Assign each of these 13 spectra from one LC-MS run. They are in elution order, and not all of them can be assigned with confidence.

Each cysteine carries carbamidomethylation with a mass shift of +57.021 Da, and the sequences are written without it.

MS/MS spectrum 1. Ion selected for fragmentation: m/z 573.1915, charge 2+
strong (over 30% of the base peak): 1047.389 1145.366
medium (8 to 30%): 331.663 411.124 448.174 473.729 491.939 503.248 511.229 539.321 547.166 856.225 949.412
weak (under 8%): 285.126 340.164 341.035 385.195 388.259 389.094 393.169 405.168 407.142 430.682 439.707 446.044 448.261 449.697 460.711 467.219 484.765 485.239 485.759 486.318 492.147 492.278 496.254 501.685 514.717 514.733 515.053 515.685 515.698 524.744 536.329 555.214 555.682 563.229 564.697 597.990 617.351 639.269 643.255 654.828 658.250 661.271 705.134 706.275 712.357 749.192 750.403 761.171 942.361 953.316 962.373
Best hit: S[+79.9663]RSSY[+79.9663]DDR
Reliability: 20%
Lower-ranked matches: SRS[+79.9663]SY[+79.9663]DDR - 20%; SRSS[+79.9663]Y[+79.9663]DDR - 15%; S[+79.9663]RS[+79.9663]SYDDR - 10%
Peak identities for the first candidate: 405.17 = y3 +DDR | 856.23 = b6 | 1145.37 = precursor

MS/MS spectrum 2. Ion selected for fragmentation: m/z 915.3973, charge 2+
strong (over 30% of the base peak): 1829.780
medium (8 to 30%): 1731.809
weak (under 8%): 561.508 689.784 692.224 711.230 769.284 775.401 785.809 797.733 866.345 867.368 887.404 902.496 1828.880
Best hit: KADS[+79.9663]DSEDKGEESKPK
Reliability: 30%
Lower-ranked matches: KADSDS[+79.9663]EDKGEESKPK - 25%
Peak identities for the first candidate: 902.50 = y8 | 1829.78 = precursor

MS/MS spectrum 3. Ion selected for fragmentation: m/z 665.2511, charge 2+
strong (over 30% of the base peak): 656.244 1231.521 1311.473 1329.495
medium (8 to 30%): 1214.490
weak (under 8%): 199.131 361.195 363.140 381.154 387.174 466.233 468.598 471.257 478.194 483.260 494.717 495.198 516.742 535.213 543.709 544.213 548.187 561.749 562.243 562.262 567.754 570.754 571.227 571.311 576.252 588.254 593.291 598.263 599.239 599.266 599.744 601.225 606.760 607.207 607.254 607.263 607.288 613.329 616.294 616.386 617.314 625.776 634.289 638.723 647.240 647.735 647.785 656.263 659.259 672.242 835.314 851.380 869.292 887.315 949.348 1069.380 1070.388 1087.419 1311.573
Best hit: QDHNYCS[+79.9663]PTK
Reliability: 75%
Lower-ranked matches: QDHNYCSPT[+79.9663]K - 25%
Organism: Homo sapiens
Peak identities for the first candidate: 672.24 = y5 | 835.31 = y6 +Y | 949.35 = y7 +N | 543.71 = y8²⁺ +H | 601.23 = y9²⁺ +D | 381.15 = b3 +QDH | 495.20 = b4 +N | 851.38 = y7-H3PO4 | 1069.38 = y8-NH3 | 494.72 = y8-H3PO4²⁺ | 363.14 = b3-H2O | 887.32 = b7-H3PO4 | 656.24 = precursor-H2O²⁺ | 1329.50 = precursor | 544.21 = y8²⁺ M+1

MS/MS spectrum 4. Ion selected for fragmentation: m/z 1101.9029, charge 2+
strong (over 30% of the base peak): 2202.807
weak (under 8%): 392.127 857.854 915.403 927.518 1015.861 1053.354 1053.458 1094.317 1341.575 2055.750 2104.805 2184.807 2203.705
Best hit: LEGDRSEGS[+79.9663]GQENENEDEE
Reliability: 30%
Lower-ranked matches: LEGDRS[+79.9663]EGSGQENENEDEE - 30%
Peak identities for the first candidate: 392.13 = y3 +DEE | 2055.75 = b18 | 1341.58 = b13-H3PO4 | 2202.81 = precursor

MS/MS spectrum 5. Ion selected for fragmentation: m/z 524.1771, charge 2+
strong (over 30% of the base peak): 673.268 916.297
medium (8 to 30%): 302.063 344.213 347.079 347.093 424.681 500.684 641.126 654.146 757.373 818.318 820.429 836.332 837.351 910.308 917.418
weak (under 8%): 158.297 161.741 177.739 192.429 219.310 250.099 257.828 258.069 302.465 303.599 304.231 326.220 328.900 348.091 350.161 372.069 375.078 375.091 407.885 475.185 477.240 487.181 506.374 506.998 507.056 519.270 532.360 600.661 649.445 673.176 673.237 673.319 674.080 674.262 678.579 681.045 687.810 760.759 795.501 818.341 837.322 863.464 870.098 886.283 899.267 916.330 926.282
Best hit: MY[+79.9663]SY[+79.9663]PAR
Reliability: 35%
Lower-ranked matches: MY[+79.9663]S[+79.9663]YPAR - 10%
Peak identities for the first candidate: 673.27 = y5 | 916.30 = y6 +Y[+79.9663] | 375.08 = b2 +MY[+79.9663] | 899.27 = y6-NH3 | 347.08 = a2 | 475.19 = precursor-H3PO4²⁺

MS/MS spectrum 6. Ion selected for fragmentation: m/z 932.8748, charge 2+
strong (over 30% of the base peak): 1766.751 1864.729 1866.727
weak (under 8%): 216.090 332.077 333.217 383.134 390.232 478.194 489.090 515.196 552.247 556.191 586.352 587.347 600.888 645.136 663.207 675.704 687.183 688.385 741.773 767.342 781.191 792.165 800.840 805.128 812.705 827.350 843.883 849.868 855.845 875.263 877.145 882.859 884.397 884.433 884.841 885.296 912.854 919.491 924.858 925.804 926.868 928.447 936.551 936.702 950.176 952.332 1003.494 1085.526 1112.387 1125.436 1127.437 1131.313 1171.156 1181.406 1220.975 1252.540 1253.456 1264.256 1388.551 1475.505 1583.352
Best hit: S[+79.9663]PGRGDCSTNS[+79.9663]PVGVSK
Reliability: 85%
Bond coverage: 5 of 16
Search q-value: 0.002
Organism: Homo sapiens
Peak identities: 333.22 = y3 +VSK | 390.23 = y4 +G | 586.35 = y6 +PV | 800.84 = y15²⁺ | 1112.39 = b10 | 1475.51 = b13 +S[+79.9663]PV | 552.25 = b6-H3PO4 | 1181.41 = b11-H3PO4 | 1864.73 = precursor

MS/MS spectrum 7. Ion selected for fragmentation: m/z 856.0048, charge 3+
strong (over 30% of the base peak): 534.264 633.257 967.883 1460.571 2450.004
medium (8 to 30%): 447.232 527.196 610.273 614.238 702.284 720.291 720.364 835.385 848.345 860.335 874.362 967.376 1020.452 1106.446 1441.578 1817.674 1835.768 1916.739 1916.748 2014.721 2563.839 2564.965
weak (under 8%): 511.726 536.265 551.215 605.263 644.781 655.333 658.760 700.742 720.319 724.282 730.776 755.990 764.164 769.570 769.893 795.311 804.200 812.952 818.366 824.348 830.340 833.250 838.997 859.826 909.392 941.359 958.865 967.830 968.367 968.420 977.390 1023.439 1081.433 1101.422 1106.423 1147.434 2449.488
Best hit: GTMDDISQEEGSS[+79.9663]QGEDSVSGSQR
Reliability: 90%
Lower-ranked matches: GTMDDISQEEGS[+79.9663]SQGEDSVSGSQR - 10%
Bond coverage: 12 of 23
Organism: Homo sapiens
Peak identities for the first candidate: 447.23 = y4 | 534.26 = y5 +S | 720.36 = y7 +SV | 835.39 = y8 +D | 658.76 = y12²⁺ | 702.28 = y13²⁺ +S | 1460.57 = y14 +G | 730.78 = y14²⁺ | 795.31 = y15²⁺ +E | 859.83 = y16²⁺ +E | 967.38 = y18²⁺ +SQ | 1081.43 = y20²⁺ +DI | 633.26 = b6 | 720.29 = b7 +S | 848.35 = b8 +Q | 977.39 = b9 +E | 1106.42 = b10 +E | 818.37 = y8-NH3 | 1835.77 = y18-H3PO4 | 1916.74 = y18-NH3 | 958.87 = y18-NH3²⁺ | 830.34 = b8-H2O | 2014.72 = b19-H2O | 605.26 = a6 | 860.34 = y16²⁺ M+1 | 967.88 = y18²⁺ M+1

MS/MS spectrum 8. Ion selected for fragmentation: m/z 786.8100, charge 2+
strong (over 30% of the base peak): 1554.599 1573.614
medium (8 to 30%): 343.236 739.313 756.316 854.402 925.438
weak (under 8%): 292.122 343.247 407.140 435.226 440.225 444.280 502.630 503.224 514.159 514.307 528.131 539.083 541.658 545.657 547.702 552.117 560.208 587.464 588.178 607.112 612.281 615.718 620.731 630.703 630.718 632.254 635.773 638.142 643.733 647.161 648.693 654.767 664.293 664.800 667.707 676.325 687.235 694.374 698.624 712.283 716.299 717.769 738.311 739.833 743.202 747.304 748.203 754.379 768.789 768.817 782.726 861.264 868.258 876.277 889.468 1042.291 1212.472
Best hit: MDGTY[+79.9663]ACSYTPVK
Reliability: 50%
Lower-ranked matches: MDGT[+79.9663]YACSYTPVK - 40%
Organism: Homo sapiens
Peak identities for the first candidate: 343.24 = y3 +PVK | 444.28 = y4 +T | 694.37 = y6 +SY | 854.40 = y7 +C | 925.44 = y8 +A | 654.77 = y11-H2O²⁺ | 712.28 = y12-H2O²⁺

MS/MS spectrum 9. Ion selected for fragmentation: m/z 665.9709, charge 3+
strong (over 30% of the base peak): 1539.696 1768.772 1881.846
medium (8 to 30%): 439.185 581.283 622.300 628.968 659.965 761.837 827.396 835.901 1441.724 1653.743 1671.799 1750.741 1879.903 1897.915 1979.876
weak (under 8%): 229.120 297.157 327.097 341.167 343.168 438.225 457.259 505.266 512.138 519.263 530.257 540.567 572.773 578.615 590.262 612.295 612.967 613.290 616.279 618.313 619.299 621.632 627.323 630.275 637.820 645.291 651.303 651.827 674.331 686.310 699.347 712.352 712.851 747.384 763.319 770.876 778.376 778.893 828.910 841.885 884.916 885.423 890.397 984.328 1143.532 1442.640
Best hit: GGIDNPAITS[+79.9663]DQELDDKK
Reliability: 90%
Lower-ranked matches: GGIDNPAIT[+79.9663]SDQELDDKK - 5%
Bond coverage: 9 of 17
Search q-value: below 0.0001
Organism: Homo sapiens
Peak identities for the first candidate: 505.27 = y4 | 747.38 = y6 +EL | 438.23 = y7²⁺ +Q | 686.31 = y11²⁺ | 1442.64 = y12 +A | 1539.70 = y13 +P | 1653.74 = y14 +N | 1768.77 = y15 +D | 590.26 = y15³⁺ | 1881.85 = y16 +I | 530.26 = y9-H3PO4²⁺ | 1441.72 = y13-H3PO4 | 761.84 = y13-NH3²⁺ | 778.38 = y14-H3PO4²⁺ | 1750.74 = y15-H2O | 835.90 = y15-H3PO4²⁺ | 439.19 = b5-H2O | 659.97 = precursor-H2O³⁺ | 229.12 = internal ID | 512.14 = internal TS[+79.9663]DQ

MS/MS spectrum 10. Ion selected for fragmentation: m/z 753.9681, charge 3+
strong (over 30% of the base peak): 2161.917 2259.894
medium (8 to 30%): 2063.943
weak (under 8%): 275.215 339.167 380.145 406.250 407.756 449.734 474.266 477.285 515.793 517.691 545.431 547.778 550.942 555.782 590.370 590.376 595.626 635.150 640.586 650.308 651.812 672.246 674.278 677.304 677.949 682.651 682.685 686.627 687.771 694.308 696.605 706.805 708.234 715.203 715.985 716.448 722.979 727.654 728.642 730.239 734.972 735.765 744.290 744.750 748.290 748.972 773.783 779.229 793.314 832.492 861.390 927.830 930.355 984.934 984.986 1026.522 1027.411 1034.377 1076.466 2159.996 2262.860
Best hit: NDREYDS[+79.9663]GDT[+79.9663]DEIIAMKK
Reliability: 75%
Lower-ranked matches: NDREY[+79.9663]DSGDT[+79.9663]DEIIAMKK - 5%
Organism: Homo sapiens
Peak identities for the first candidate: 406.25 = y3 +MKK | 477.29 = y4 +A | 590.37 = y5 +I | 832.49 = y7 +EI | 474.27 = y8²⁺ +D | 793.31 = b6 | 779.23 = b12²⁺ | 927.83 = b15²⁺ +IIA | 515.79 = y9-H3PO4²⁺ | 1034.38 = b9-H3PO4 | 517.69 = b9-H3PO4²⁺ | 730.24 = b12-H3PO4²⁺ | 748.29 = precursor-NH3³⁺ | 2259.89 = precursor

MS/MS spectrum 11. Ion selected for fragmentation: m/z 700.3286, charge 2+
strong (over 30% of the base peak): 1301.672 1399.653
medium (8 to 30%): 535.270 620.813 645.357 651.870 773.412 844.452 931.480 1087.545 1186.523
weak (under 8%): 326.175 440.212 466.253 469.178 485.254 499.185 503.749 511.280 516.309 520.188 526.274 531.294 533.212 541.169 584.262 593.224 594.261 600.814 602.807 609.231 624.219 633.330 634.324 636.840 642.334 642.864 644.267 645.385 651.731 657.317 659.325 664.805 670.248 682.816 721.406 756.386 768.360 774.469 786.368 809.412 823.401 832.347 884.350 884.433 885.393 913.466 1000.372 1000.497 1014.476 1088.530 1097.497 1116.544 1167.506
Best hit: TLSS[+79.9663]SAQEDIIR
Reliability: 50%
Lower-ranked matches: TLS[+79.9663]SSAQEDIIR - 40%
Organism: Homo sapiens
Peak identities for the first candidate: 516.31 = y4 | 645.36 = y5 +E | 773.41 = y6 +Q | 844.45 = y7 +A | 931.48 = y8 +S | 466.25 = y8²⁺ | 469.18 = b4 | 884.35 = b8 | 756.39 = y6-NH3 | 913.47 = y8-H2O | 1000.50 = y9-H3PO4 | 1087.55 = y10-H3PO4 | 1167.51 = y10-H2O | 584.26 = y10-H2O²⁺ | 600.81 = y11-H3PO4²⁺ | 609.23 = b6-H2O | 657.32 = b7-H3PO4 | 786.37 = b8-H3PO4 | 1014.48 = b10-H3PO4 | 1399.65 = precursor

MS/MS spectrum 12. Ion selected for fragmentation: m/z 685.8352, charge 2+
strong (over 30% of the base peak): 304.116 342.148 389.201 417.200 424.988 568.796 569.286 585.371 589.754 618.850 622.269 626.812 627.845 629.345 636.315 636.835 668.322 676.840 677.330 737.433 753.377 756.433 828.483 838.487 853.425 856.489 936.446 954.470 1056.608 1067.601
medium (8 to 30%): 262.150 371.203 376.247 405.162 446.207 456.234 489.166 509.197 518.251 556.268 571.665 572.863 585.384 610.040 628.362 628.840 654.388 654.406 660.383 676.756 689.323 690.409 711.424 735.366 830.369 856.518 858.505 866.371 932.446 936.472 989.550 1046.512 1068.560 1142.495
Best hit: TDSLTTS[+79.9663]PILSR
Reliability: 95%
Bond coverage: 5 of 11
Organism: Homo sapiens
Peak identities: 262.15 = y2 +SR | 585.37 = y5 +PIL | 853.43 = y7 +TS[+79.9663] | 954.47 = y8 +T | 304.12 = b3 +TDS | 417.20 = b4 +L | 518.25 = b5 +T | 654.39 = y6-H3PO4 | 856.49 = y8-H3PO4 | 936.45 = y8-H2O | 1056.61 = y10-H3PO4 | 568.80 = y10-H2O²⁺ | 569.29 = y10-NH3²⁺ | 636.84 = precursor-H3PO4²⁺ | 676.84 = precursor-H2O²⁺ | 677.33 = precursor-NH3²⁺

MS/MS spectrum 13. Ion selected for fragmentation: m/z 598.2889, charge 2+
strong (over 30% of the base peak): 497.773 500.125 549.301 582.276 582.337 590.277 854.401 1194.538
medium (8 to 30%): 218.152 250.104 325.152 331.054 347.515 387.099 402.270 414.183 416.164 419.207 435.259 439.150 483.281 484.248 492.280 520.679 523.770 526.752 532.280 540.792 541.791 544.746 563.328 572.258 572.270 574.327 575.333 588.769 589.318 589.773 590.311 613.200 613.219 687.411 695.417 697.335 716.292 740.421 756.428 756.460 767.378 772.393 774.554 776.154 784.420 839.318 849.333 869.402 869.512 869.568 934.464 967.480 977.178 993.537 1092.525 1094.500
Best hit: NNLS[+79.9663]LGDALAK
Reliability: 99%
Bond coverage: 6 of 10
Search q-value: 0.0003
Organism: Homo sapiens
Peak identities: 218.15 = y2 +AK | 402.27 = y4 +AL | 574.33 = y6 +GD | 687.41 = y7 +L | 854.40 = y8 +S[+79.9663] | 967.48 = y9 +L | 484.25 = y9²⁺ | 756.43 = y8-H3PO4 | 869.51 = y9-H3PO4 | 435.26 = y9-H3PO4²⁺ | 492.28 = y10-H3PO4²⁺ | 325.15 = b3-NH3 | 767.38 = b8-H3PO4 | 549.30 = precursor-H3PO4²⁺ | 589.77 = precursor-NH3²⁺ | 590.28 = precursor-NH3²⁺ M+1

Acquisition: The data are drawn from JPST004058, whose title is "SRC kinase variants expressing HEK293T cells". Source organism: Homo sapiens. Sample details: strain: HEK293T; material: cell lysate; extract: TiO2 phosphopeptide enrichment. Enzyme used for proteolysis: trypsin.